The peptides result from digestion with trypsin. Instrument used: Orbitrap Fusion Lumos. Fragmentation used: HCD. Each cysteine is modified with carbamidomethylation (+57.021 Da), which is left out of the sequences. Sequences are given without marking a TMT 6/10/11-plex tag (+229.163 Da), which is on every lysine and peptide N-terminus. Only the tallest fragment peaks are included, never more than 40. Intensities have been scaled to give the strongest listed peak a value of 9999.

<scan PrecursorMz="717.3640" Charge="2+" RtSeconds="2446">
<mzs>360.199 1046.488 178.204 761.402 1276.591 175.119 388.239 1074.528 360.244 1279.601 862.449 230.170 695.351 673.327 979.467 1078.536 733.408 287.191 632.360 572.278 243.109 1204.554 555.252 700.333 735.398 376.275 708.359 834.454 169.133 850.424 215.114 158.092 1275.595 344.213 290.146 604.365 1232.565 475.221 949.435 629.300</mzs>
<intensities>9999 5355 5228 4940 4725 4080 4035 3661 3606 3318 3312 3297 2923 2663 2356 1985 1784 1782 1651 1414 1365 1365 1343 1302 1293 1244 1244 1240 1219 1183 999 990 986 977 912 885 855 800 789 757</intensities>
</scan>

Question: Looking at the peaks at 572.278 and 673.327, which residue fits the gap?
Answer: Peak-to-peak difference 101.049; matches threonine (T), residue mass 101.048.

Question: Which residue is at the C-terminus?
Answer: It is arginine (R).

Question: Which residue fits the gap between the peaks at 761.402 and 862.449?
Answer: The peaks are 101.047 apart, matching threonine (T) with residue mass 101.048.

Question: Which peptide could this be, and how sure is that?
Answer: GTPFETPDQGR
Match probability: 99%
Other contenders: none found

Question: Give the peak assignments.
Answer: y1 175.12 | y3 360.20 | y4 475.22 | y5 572.28 | y6 673.33 | y8 949.44 | y9 1046.49 | b1 287.19 | b2 388.24 | b4 632.36 | b5 761.40 | b6 862.45 | b8 1074.53 | y1-NH3 158.09 | y2-NH3 215.11 | y5-NH3 555.25 | a2 360.24 | a4 604.37 | a5 733.41 | a6 834.45 | parent-H2O 2+ 708.36 | whole tag 230.17

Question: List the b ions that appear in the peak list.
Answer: b1, b2, b4, b5, b6 and b8.

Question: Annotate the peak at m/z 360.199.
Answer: m/z 360.199 = y3; the last 3 residues (QGR), charge 1+.

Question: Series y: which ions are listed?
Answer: y1, y3, y4, y5, y6, y8 and y9.